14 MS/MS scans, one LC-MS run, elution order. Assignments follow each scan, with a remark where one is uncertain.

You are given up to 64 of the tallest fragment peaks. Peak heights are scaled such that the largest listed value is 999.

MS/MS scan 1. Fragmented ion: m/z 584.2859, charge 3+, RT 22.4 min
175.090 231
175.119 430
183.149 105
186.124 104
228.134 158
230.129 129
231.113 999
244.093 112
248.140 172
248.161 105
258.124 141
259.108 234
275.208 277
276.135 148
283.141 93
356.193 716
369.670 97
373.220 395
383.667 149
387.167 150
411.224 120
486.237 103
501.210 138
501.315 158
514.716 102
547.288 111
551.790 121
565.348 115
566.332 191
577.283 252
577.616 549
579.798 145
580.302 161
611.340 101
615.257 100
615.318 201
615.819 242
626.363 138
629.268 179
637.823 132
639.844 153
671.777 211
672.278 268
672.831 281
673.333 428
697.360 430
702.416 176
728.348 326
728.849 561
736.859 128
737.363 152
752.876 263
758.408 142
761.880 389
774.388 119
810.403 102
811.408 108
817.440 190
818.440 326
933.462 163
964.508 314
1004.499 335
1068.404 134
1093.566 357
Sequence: MASSVGNVADSTEPTKR with an M+1 precursor 90%
Elemental formula: C70H120N22O28S; Explained intensity: 17%; Taxon: Homo sapiens; Neutral mass: 1749.836 Da (M+1 peak)
Identified fragments: 175.119 y1 | 501.315 y4 | 818.440 y7 | 933.462 y8 | 1004.499 y9 | 637.823 y12(2+) | 774.388 y15(2+) | 629.268 b7-H2O | 728.348 b8-H2O | 175.090 a2

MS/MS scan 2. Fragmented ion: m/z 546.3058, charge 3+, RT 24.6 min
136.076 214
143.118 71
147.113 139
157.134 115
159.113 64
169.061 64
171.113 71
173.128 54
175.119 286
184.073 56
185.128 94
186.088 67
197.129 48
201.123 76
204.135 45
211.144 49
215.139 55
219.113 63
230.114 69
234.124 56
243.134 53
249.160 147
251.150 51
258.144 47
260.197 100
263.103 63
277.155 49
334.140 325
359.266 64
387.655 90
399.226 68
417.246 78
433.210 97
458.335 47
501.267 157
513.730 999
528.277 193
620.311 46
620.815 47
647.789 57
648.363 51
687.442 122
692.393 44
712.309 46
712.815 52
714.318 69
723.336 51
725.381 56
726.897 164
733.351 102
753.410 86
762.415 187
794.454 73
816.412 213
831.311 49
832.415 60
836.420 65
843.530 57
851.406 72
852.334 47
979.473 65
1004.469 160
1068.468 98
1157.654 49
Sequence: IATGHGQ[Deamidated]QGVTQVVLK 50%; alternatively IATGHGQQ[Deamidated]GVTQVVLK 50%
Localization is not certain.
Taxon: Homo sapiens; Neutral mass: 1635.896 Da
Identified fragments, assuming the first: 147.113 y1 | 260.197 y2 | 359.266 y3 | 458.335 y4 | 687.442 y6 | 843.530 y8 | 1157.654 y11 | 726.897 y14(2+) | 762.415 y15(2+) | 185.128 b2 | 851.406 b9 | 753.410 y15-H2O(2+) | 157.134 a2

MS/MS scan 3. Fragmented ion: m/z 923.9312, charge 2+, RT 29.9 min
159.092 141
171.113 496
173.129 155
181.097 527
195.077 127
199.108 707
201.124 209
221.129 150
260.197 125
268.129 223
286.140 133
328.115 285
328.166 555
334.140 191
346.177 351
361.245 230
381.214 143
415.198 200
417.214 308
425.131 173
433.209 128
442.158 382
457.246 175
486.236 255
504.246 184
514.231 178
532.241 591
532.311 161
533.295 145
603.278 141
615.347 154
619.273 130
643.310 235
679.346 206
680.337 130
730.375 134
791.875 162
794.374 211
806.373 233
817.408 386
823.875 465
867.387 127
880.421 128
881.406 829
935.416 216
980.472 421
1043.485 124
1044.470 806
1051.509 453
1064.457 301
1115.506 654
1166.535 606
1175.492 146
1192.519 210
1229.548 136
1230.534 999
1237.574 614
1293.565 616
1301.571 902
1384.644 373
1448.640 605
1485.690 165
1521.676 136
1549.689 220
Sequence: ISPTFADAYSN[Deamidated]M[Oxidation]GNTLK 80%; alternatively ISPTFADAYSNM[Oxidation]GN[Deamidated]TLK 20%
Localization is not certain.
Taxon: Homo sapiens; Neutral mass: 1845.848 Da
Identified fragments, assuming the first: 260.197 y2 | 361.245 y3 | 532.311 y5 | 679.346 y6 | 794.374 y7 | 881.406 y8 | 1044.470 y9 | 1115.506 y10 | 1230.534 y11 | 1301.571 y12 | 1448.640 y13 | 1549.689 y14 | 823.875 y15(2+) | 867.387 y16(2+) | 201.124 b2 | 615.347 y6-CH4SO | 730.375 y7-CH4SO | 817.408 y8-CH4SO | 980.472 y9-CH4SO | 1051.509 y10-CH4SO | 1166.535 y11-CH4SO | 1237.574 y12-CH4SO | 1384.644 y13-CH4SO | 1485.690 y14-CH4SO | 791.875 y15-CH4SO(2+) | 381.214 b4-H2O | 173.129 a2 | 268.129 SPT-H2O internal | 286.140 SPT internal | 328.166 PTF-H2O internal | 334.140 FAD internal | 346.177 PTF internal | 417.214 PTFA internal | 433.209 SPTF internal | 532.241 PTFAD internal | 603.278 PTFADA internal

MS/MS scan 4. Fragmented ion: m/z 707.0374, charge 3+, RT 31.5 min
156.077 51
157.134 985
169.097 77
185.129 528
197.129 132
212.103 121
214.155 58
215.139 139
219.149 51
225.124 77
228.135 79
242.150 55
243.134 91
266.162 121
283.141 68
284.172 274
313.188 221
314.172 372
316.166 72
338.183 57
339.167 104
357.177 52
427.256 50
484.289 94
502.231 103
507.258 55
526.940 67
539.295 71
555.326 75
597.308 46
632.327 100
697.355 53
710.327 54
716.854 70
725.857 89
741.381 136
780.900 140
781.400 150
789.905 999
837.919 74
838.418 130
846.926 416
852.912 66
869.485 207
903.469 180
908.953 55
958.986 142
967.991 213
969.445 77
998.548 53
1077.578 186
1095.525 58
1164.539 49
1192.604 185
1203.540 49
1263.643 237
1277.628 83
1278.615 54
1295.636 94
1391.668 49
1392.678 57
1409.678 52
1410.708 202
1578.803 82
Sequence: AIQ[Deamidated]INPAFADAHSNLASIHK 99%
Elemental formula: C94H147N27O29; Explained intensity: 78%; Taxon: Homo sapiens; Neutral mass: 2118.090 Da
Identified fragments: 284.172 y2 | 484.289 y4 | 555.326 y5 | 869.485 y8 | 1077.578 y10 | 539.295 y10(2+) | 1192.604 y11 | 1263.643 y12 | 632.327 y12(2+) | 1410.708 y13 | 741.381 y14(2+) | 1578.803 y15 | 789.905 y15(2+) | 846.926 y16(2+) | 903.469 y17(2+) | 967.991 y18(2+) | 185.129 b2 | 314.172 b3 | 427.256 b4 | 266.162 y2-H2O | 780.900 y15-H2O(2+) | 781.400 y15-NH3(2+) | 837.919 y16-H2O(2+) | 838.418 y16-NH3(2+) | 958.986 y18-H2O(2+) | 157.134 a2 | 169.097 PA internal | 212.103 NP internal | 215.139 IQ[Deamidated]-CO internal | 228.135 IN internal | 243.134 IQ[Deamidated] internal | 283.141 NPA internal | 316.166 PAF internal | 338.183 SIH internal | 357.177 Q[Deamidated]IN internal | 502.231 PAFAD internal

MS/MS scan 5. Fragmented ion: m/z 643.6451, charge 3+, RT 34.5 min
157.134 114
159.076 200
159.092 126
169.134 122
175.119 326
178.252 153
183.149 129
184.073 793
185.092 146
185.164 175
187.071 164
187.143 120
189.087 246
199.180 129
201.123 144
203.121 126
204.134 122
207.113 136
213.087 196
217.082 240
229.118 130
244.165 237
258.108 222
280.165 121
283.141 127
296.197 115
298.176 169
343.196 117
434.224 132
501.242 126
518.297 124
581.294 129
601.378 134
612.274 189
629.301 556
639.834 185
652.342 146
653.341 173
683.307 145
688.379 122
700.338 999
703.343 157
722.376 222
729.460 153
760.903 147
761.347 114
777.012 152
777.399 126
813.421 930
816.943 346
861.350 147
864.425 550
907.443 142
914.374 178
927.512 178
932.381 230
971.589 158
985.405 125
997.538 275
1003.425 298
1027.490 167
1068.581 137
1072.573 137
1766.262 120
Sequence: SESEVEEAAAIIAQRPDN 90%
Elemental formula: C79H129N23O33; Explained intensity: 36%; Taxon: Homo sapiens; Neutral mass: 1927.913 Da
Identified fragments: 501.242 y4 | 629.301 y5 | 700.338 y6 | 813.421 y7 | 997.538 y9 | 1068.581 y10 | 217.082 b2 | 861.350 b8 | 932.381 b9 | 1003.425 b10 | 612.274 y5-NH3 | 683.307 y6-NH3 | 914.374 b9-H2O | 985.405 b10-H2O | 189.087 a2

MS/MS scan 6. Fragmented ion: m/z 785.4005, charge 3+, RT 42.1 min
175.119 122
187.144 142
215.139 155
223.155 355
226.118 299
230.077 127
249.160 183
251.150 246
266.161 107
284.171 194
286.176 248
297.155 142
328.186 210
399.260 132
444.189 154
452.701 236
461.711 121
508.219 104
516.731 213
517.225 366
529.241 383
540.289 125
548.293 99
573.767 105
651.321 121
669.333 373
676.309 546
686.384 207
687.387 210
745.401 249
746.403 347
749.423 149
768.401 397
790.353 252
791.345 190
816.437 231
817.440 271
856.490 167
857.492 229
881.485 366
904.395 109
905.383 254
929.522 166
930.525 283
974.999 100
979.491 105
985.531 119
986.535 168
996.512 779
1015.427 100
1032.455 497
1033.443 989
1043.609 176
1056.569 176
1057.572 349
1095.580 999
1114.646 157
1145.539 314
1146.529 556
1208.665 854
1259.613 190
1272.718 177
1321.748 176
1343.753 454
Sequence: HIDYFNNQ[Deamidated]IIVDLVEQQHK 60%; alternatively HIDYFNNQIIVDLVEQQHK with an M+1 precursor 20%; alternatively HIDYFNN[Deamidated]QIIVDLVEQQHK 10%
Taxon: Homo sapiens; Neutral mass: 2353.180 Da
Identified fragments, assuming the first: 284.171 y2 | 540.289 y4 | 669.333 y5 | 768.401 y6 | 881.485 y7 | 996.512 y8 | 1095.580 y9 | 548.293 y9(2+) | 1208.665 y10 | 1321.748 y11 | 251.150 b2 | 529.241 b4 | 676.309 b5 | 790.353 b6 | 904.395 b7 | 452.701 b7(2+) | 1033.443 b8 | 517.225 b8(2+) | 1146.529 b9 | 573.767 b9(2+) | 1259.613 b10 | 266.161 y2-H2O | 651.321 y5-H2O | 979.491 y8-NH3 | 444.189 b7-NH3(2+) | 1015.427 b8-H2O | 508.219 b8-H2O(2+) | 223.155 a2 | 328.186 IVD internal

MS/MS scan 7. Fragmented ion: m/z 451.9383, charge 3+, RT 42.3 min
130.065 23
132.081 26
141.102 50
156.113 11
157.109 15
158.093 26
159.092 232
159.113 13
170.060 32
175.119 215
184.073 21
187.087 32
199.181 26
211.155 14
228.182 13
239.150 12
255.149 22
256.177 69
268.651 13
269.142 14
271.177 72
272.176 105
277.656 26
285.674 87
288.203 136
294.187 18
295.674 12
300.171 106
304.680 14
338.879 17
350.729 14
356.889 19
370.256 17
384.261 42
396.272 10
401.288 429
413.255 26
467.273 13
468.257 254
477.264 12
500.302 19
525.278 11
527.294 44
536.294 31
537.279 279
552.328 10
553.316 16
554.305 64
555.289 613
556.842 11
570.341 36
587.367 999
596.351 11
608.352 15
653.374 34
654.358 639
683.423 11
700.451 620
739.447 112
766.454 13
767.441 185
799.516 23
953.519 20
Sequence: RVPN[Deamidated]SVLWLLR 95%
Elemental formula: C63H104N18O15; Explained intensity: 89%; Taxon: Homo sapiens; Neutral mass: 1352.793 Da
Identified fragments: 175.119 y1 | 288.203 y2 | 401.288 y3 | 587.367 y4 | 294.187 y4(2+) | 700.451 y5 | 350.729 y5(2+) | 799.516 y6 | 256.177 b2 | 468.257 b4 | 555.289 b5 | 654.358 b6 | 767.441 b7 | 953.519 b8 | 477.264 b8(2+) | 157.109 y1-H2O | 158.093 y1-NH3 | 271.177 y2-NH3 | 384.261 y3-NH3 | 570.341 y4-NH3 | 285.674 y4-NH3(2+) | 683.423 y5-NH3 | 239.150 b2-NH3 | 537.279 b5-H2O | 269.142 b5-H2O(2+) | 228.182 a2 | 527.294 a5 | 739.447 a7 | 272.176 LW-CO internal | 300.171 LW internal | 413.255 LWL internal | 159.092 W immonium

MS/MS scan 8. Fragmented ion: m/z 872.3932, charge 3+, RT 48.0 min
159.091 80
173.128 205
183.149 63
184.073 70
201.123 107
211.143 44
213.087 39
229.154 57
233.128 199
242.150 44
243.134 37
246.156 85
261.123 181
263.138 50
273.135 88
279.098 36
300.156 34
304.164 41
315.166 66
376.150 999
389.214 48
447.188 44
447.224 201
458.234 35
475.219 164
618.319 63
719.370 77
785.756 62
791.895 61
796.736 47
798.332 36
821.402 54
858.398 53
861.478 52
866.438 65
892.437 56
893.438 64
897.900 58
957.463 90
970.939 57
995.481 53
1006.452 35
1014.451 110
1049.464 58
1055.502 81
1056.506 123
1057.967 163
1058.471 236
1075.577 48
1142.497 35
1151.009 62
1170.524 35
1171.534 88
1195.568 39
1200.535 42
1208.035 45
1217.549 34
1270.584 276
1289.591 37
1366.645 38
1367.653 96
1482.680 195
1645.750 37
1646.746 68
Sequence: SLNWSSFVDNTFAEEFTTQNQK and a sodium ion in place of a proton (+21.982 Da), position not fixed by the fragments 90%
Taxon: Homo sapiens; Neutral mass: 2614.158 Da
Identified fragments: 389.214 y3 | 618.319 y5 | 719.370 y6 | 866.438 y7 | 995.481 y8 | 1195.568 y10 | 970.939 y16(2+) | 1014.451 y17(2+) | 1057.967 y18(2+) | 1151.009 y19(2+) | 1208.035 y20(2+) | 201.123 b2 | 315.166 b3 | 1058.471 b9 | 1049.464 y18-NH3(2+) | 1142.497 y19-NH3(2+) | 173.128 a2 | 159.091 W immonium

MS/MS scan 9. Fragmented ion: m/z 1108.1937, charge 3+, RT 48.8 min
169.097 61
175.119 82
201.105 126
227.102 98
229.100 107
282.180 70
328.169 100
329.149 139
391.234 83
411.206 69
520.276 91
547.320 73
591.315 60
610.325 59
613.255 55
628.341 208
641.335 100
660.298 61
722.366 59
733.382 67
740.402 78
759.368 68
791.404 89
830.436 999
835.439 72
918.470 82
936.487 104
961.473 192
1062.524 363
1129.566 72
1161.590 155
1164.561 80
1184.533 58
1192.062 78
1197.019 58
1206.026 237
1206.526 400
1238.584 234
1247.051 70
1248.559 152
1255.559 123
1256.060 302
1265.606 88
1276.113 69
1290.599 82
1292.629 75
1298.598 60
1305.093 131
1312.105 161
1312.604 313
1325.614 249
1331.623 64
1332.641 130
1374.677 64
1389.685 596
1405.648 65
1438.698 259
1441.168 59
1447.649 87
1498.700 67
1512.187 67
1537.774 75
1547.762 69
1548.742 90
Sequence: EAEPPPVEAMLTPASQNDLSDFRSEPALYF with an M+1 precursor 55%
Neutral mass: 3321.559 Da (M+1 peak)
Identified fragments: 329.149 y2 | 610.325 y5 | 1129.566 y9 | 1331.623 y11 | 1164.561 b11 | 1265.606 b12

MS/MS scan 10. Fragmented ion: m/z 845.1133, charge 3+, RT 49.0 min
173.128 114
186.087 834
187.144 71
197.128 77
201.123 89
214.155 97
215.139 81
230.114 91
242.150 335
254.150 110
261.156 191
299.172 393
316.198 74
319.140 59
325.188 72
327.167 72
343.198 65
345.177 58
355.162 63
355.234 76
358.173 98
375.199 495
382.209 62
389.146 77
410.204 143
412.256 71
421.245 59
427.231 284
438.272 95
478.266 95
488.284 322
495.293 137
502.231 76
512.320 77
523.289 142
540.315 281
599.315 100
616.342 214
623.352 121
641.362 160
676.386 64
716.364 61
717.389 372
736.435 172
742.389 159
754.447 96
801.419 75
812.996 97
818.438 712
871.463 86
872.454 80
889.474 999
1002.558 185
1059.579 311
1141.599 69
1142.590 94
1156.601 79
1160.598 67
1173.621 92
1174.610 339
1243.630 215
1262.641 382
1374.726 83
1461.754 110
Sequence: GQIQITINGFSISN[Deamidated]GLATTQINNK 85%; alternatively GQIQITIN[Deamidated]GFSISNGLATTQINNK 5%
Localization is not certain.
Elemental formula: C109H181N31O38; Explained intensity: 82%; Taxon: Homo sapiens; Neutral mass: 2532.318 Da
Identified fragments, assuming the first: 261.156 y2 | 375.199 y3 | 488.284 y4 | 616.342 y5 | 717.389 y6 | 818.438 y7 | 889.474 y8 | 1002.558 y9 | 1059.579 y10 | 1174.610 y11 | 1374.726 y13 | 1461.754 y14 | 186.087 b2 | 299.172 b3 | 427.231 b4 | 540.315 b5 | 641.362 b6 | 754.447 b7 | 358.173 y3-NH3 | 599.315 y5-NH3 | 801.419 y7-NH3 | 871.463 y8-H2O | 872.454 y8-NH3 | 1156.601 y11-H2O | 1243.630 y12-H2O | 410.204 b4-NH3 | 523.289 b5-NH3 | 623.352 b6-H2O | 736.435 b7-H2O | 1141.599 b11-H2O | 1142.590 b11-NH3 | 512.320 a5 | 173.128 SI-CO internal | 187.144 IT-CO internal | 197.128 IT-H2O internal | 201.123 SI internal | 214.155 QI-CO internal | 215.139 IT internal | 230.114 TQ internal | 242.150 QI internal | 319.140 NGF internal | 325.188 QIT-H2O internal | 343.198 QIT internal | 355.234 IQI internal

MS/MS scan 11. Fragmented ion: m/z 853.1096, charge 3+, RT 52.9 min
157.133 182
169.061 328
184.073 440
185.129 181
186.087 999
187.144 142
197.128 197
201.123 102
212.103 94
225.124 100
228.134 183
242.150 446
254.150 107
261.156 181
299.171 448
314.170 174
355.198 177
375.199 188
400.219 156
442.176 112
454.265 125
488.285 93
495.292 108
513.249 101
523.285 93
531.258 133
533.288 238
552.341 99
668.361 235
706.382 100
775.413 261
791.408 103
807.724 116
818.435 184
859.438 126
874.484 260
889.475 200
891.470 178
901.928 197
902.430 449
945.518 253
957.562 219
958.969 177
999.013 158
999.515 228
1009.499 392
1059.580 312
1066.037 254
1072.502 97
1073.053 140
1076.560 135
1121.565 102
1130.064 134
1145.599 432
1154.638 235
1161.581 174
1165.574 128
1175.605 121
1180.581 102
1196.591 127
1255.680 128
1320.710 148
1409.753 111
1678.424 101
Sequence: TALNMPVIPM[Oxidation]NTIAEAVIEMINR 90%
Elemental formula: C110H189N29O34S3; Explained intensity: 16%; Taxon: Homo sapiens; Neutral mass: 2556.307 Da
Identified fragments: 533.288 y4 | 775.413 y6 | 874.484 y7 | 945.518 y8 | 1145.599 y10 | 859.438 y15(2+) | 400.219 b4 | 531.258 b5 | 513.249 b5-H2O | 1180.581 b11-H2O

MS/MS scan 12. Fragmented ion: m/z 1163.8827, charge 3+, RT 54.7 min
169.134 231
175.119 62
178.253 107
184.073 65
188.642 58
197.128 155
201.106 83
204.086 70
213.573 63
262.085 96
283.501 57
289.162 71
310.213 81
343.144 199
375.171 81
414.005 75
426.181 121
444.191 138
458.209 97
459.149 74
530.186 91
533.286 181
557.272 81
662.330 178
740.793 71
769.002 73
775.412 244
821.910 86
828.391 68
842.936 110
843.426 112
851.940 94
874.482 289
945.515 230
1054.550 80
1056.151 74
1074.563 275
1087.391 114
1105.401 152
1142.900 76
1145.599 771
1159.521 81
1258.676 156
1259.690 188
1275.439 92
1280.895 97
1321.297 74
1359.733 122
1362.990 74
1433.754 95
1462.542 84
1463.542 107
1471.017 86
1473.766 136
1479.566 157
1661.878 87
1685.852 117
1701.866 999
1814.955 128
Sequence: DGGDNADSSNTALNM[Oxidation]PVIPMNTIAEAVIEMINR 99%
Elemental formula: C143H237N41O54S3; Explained intensity: 72%; Taxon: Homo sapiens; Neutral mass: 3488.626 Da
Identified fragments: 175.119 y1 | 289.162 y2 | 533.286 y4 | 662.330 y5 | 775.412 y6 | 874.482 y7 | 945.515 y8 | 1074.563 y9 | 1145.599 y10 | 1258.676 y11 | 1359.733 y12 | 1473.766 y13 | 1701.866 y15 | 1814.955 y16 | 459.149 b5 | 530.186 b6 | 1105.401 b12 | 1479.566 b15 | 1087.391 b12-H2O | 1462.542 b15-NH3 | 169.134 PV-CO internal | 197.128 PV internal | 262.085 NM[Oxidation] internal | 310.213 PVI internal | 343.144 PMN internal | 375.171 LNM[Oxidation] internal | 444.191 PMNT internal | 458.209 NM[Oxidation]PV internal | 557.272 PMNTI internal | 1259.690 y11 isotope | 1463.542 b15-NH3 isotope

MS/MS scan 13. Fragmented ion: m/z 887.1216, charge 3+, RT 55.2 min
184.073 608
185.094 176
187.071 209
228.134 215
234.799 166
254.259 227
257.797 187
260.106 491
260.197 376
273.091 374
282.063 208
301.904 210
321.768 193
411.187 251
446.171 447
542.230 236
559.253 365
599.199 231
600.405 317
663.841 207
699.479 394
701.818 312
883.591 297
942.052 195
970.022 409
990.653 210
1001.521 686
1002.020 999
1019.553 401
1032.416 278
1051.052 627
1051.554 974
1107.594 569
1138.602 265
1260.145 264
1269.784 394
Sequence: N[Deamidated]AMQIVGFM[Oxidation]DHEAESVLAVVAAVLK 85%
Elemental formula: C117H191N29O37S2; Explained intensity: 53%; Taxon: Homo sapiens; Neutral mass: 2658.343 Da
Identified fragments: 260.197 y2 | 600.405 y6 | 699.479 y7 | 883.591 y9 | 1269.784 y13 | 1001.521 y19(2+) | 1051.052 y20(2+) | 1107.594 y21(2+) | 187.071 b2 | 446.171 b4 | 559.253 b5 | 542.230 b5-NH3 | 1002.020 y19(2+) isotope | 1051.554 y20(2+) isotope

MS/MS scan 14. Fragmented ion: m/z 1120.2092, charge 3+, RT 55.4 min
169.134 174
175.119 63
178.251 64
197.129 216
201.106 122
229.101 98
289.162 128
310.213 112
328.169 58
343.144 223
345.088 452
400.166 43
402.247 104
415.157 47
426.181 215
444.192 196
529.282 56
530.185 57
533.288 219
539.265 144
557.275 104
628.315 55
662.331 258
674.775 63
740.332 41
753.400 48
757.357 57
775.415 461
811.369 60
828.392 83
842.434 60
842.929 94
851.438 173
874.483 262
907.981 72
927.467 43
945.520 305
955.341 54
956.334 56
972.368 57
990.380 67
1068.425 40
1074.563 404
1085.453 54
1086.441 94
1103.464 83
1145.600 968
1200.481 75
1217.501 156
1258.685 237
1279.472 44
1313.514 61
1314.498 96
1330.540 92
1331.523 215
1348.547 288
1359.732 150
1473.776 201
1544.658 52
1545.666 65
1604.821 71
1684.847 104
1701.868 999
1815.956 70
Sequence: GGDNADSSNTALNMPVIPMNTIAEAVIEMINR 99%
Elemental formula: C139H232N40O50S3; Explained intensity: 82%; Taxon: Homo sapiens; Neutral mass: 3357.606 Da
Identified fragments: 175.119 y1 | 289.162 y2 | 402.247 y3 | 533.288 y4 | 662.331 y5 | 775.415 y6 | 874.483 y7 | 945.520 y8 | 1074.563 y9 | 1145.600 y10 | 1258.685 y11 | 1359.732 y12 | 1473.776 y13 | 1604.821 y14 | 1701.868 y15 | 851.438 y15(2+) | 907.981 y16(2+) | 415.157 b5 | 530.185 b6 | 990.380 b11 | 1103.464 b12 | 1217.501 b13 | 1348.547 b14 | 1544.658 b16 | 1684.847 y15-NH3 | 842.434 y15-H2O(2+) | 842.929 y15-NH3(2+) | 972.368 b11-H2O | 1085.453 b12-H2O | 1086.441 b12-NH3 | 1200.481 b13-NH3 | 1330.540 b14-H2O | 1331.523 b14-NH3 | 169.134 PV-CO internal | 197.129 PV internal | 201.106 MP-CO internal | 229.101 MP internal | 310.213 PVI internal | 328.169 MPV internal | 343.144 NMP internal | 444.192 PMNT internal | 557.275 PMNTI internal | 628.315 PMNTIA internal | 1545.666 b16 isotope

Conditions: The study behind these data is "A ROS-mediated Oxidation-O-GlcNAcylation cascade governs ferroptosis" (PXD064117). The sample is from Homo sapiens. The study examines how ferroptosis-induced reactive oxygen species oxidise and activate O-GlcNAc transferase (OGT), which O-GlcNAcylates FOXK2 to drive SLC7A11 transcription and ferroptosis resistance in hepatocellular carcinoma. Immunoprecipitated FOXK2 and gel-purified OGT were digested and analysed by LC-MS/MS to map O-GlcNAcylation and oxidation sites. Recorded for this sample: material: gel band of OGT protein; extract: SDS-PAGE in-gel trypsin digest. Proteins were proteolysed with trypsin. Fragmentation: HCD; instrument: Orbitrap Fusion Lumos.